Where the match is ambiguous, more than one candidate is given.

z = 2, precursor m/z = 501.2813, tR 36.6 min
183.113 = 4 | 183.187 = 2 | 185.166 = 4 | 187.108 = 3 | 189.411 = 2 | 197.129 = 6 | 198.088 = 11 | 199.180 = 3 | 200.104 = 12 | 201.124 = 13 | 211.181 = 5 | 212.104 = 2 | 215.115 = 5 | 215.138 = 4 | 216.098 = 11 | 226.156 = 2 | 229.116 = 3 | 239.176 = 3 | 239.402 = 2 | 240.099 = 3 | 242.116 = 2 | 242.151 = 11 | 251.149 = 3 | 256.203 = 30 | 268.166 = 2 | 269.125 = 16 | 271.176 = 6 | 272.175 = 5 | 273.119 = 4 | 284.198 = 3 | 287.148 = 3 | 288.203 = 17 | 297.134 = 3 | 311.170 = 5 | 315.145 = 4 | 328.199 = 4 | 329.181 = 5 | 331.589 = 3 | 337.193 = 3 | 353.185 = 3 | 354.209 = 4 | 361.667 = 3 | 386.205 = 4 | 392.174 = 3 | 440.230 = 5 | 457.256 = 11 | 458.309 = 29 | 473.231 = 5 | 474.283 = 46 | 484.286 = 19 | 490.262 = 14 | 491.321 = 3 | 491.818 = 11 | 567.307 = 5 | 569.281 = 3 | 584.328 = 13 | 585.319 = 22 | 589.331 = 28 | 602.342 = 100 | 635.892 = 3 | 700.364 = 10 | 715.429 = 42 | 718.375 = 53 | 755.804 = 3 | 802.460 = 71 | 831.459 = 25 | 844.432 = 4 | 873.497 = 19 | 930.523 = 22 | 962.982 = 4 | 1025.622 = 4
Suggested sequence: AGASIQWLR, almost certain
Mods: none | Calculated monoisotopic mass: 1000.5454 Da | Precursor mass error: +2.6 ppm | Intensity explained: 56% | Cleavages seen: 7 of 8 | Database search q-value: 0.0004 | Termini: one end was not made by the enzyme | Residues whose order the peaks leave open: L8-R9
Ions assigned: 602.342 = y4 | 802.460 = y6 | 474.283 = y3 | 715.429 = y5 | 930.523 = y8 | 585.319 = y4-NH3 | 873.497 = y7 | 288.203 = y2 | 269.125 = b4-H2O | 201.124 = internal SI | 584.328 = y4-H2O | 200.104 = b3 | 457.256 = y3-NH3 | 198.088 = internal GAS-H2O | 242.151 = internal IQ | 216.098 = internal GAS | 271.176 = y2-NH3 | 311.170 = internal SIQ-H2O | 329.181 = internal SIQ | 183.113 = internal SI-H2O | 315.145 = internal QW

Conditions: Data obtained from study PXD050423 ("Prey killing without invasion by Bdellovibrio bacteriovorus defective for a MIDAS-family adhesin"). Recorded for this sample: organism: Escherichia coli prey with Bdellovibrio bacteriovorus predator; strain: B. bacteriovorus HD100 Δbd0875 on E. coli S17-1; material: empty bdelloplasts enriched by Percoll gradient; genotype: predator deletion of bd0875 (MIDAS adhesin). Enzymatic digestion was performed using trypsin. Note that the data were acquired on Q Exactive with HCD fragmentation.